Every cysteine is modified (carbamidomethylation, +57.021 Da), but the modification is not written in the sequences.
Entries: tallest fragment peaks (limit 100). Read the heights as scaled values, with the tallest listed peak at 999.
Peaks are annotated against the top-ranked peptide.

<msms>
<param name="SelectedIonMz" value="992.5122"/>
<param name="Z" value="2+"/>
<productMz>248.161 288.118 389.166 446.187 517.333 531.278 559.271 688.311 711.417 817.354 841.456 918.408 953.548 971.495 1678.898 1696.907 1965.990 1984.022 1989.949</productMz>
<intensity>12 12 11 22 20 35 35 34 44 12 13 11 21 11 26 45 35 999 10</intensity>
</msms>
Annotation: [(248.161, "y2+"), (517.333, "y5+"), (711.417, "y7+"), (953.548, "y9+"), (1696.907, "y16+"), (288.118, "b3+"), (389.166, "b4+"), (446.187, "b5+"), (559.271, "b6+"), (688.311, "b7+"), (817.354, "b8+"), (918.408, "b9+"), (1678.898, "y16-H2O+"), (531.278, "a6+"), (1984.022, "precursor+")]
Call: TGETGIEETILEGHLGVTK
Est. probability: 99%
Not ruled out: n/a
Elemental formula: C85H142N22O32
Calculated monoisotopic mass: 1983.0161 Da
Precursor error: -3.1 ppm
Explained intensity: 95%
Bond coverage: 11 of 18
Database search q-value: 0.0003
Precursor neutral mass: 1983.010 Da
Stretches of unproven order: T1-E3, L11-E12, G13-H14, L15-V17, T18-K19

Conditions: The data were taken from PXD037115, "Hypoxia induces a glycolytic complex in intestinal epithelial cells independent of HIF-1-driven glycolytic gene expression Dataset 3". The specimen is from Homo sapiens. Sample details: strain: Caco-2; material: cells. Digested with trypsin. The mass spectrometer used for acquisition was Q Exactive. Charge deconvolution was applied to those fragments whose charge was readable.